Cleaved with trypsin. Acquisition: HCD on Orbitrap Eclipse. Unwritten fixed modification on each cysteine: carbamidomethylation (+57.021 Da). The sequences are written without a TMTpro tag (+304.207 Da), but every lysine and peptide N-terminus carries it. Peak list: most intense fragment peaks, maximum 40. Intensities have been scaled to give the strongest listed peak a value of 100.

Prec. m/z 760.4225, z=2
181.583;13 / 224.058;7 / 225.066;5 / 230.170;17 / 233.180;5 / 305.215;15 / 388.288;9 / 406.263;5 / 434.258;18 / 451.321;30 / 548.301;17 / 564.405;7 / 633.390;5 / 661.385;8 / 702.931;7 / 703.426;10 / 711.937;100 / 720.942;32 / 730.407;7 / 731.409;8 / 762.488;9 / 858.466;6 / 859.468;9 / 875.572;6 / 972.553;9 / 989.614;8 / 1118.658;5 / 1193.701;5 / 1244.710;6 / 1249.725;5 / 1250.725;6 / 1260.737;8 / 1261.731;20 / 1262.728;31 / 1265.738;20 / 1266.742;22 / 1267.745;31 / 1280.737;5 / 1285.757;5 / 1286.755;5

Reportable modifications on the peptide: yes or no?
Affirmative: phosphorylation on S4.

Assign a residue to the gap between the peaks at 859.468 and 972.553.
Gap of 113.085 observed, consistent with residue mass 113.084 for leucine or isoleucine (L/I).

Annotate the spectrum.
* 305.22 = whole tag
* 406.26 = a1
* 434.26 = b1
* 451.32 = y1
* 548.30 = b2
* 564.41 = y2
* 633.39 = a3
* 661.39 = b3
* 730.41 = b4-H3PO4
* 858.47 = b5-H3PO4
* 859.47 = y4
* 972.55 = y5

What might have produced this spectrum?
1. ENIS[Phospho]QLK	99%